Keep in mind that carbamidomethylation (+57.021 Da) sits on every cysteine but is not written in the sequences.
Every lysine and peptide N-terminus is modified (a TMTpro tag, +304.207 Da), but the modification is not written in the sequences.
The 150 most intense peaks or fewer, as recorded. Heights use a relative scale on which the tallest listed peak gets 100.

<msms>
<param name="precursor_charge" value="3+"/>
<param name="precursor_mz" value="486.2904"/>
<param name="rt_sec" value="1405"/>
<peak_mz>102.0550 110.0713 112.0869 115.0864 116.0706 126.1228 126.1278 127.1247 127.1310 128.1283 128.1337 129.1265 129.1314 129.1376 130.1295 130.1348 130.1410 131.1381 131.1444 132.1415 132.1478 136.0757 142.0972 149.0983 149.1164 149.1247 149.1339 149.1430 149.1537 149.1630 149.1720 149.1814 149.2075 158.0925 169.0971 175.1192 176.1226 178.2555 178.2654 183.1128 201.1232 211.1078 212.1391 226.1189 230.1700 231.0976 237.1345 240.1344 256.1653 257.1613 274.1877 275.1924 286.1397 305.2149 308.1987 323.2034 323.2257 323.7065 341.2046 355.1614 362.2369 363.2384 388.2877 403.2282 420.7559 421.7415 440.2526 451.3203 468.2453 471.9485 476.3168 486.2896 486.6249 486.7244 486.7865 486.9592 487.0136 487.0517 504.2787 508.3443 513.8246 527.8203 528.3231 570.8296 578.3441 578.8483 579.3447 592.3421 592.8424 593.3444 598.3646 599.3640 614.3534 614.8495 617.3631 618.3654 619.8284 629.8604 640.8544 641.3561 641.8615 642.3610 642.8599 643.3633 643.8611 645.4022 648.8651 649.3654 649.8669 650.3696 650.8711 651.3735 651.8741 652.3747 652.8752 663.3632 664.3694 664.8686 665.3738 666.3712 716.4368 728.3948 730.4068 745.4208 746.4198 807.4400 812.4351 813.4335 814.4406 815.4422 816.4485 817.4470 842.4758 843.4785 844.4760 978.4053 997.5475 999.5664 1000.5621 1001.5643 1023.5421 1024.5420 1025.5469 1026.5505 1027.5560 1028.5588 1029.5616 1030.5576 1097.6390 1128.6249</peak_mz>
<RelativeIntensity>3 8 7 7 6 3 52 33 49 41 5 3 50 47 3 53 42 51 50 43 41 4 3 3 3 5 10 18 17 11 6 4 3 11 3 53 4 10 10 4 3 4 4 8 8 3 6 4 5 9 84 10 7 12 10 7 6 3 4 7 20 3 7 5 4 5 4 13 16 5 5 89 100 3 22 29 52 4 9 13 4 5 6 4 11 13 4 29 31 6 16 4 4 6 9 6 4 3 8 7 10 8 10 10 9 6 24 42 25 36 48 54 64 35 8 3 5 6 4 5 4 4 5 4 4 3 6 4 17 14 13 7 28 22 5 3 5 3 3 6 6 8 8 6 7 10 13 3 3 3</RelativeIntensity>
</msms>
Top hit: GPRPQLTEVR, 99%
Modified residues: only the fixed ones
Chemical formula: C57[13C]7H110N18[15N]2O18
Error: +0.8 ppm
Protein match: Tetratricopeptide repeat protein 7B (Ttc7b, E9Q6P5)
Protein's organism: Mus musculus
Precursor neutral mass: 1455.849 Da
Annotated peaks: imm. E = 102.06, imm. R-NH3 = 112.09, reporter = 126.12, reporter = 126.13, reporter = 127.12, reporter = 127.13, reporter = 128.13, reporter = 128.13, reporter = 129.13, reporter = 129.13, reporter = 129.14, reporter = 130.13, reporter = 130.13, reporter = 130.14, reporter = 131.14, reporter = 131.14, reporter = 132.14, reporter = 132.15, y1-NH3 = 158.09, y1 = 175.12, y1 isotope = 176.12, y2-NH3 = 257.16, y2 = 274.19, y2 isotope = 275.19, cleaved tag = 305.21, b3 2+ = 308.20, b1 = 362.24, b1 isotope = 363.24, y3 = 403.23, b5 2+ = 420.76, y7 2+ = 421.74, int PQLT = 440.25, p 3+ = 486.29, p 3+ isotope = 486.62, p 3+ 2nd isotope = 486.96, y4 = 504.28, b7 2+ = 527.82, b8 2+ = 592.34, b8 2+ isotope = 592.84, b8 2+ 2nd isotope = 593.34, b3-NH3 = 598.36, b3-NH3 isotope = 599.36, y5 = 617.36, y5 isotope = 618.37, y6-NH3 = 728.39, y6 = 745.42, y7 = 842.48, y7 isotope = 843.48, y7 2nd isotope = 844.48

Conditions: Sample: Mus musculus. Conditions of this sample: material: heart. The digest was prepared with trypsin. Which instrument and fragmentation? Orbitrap Fusion Lumos and HCD.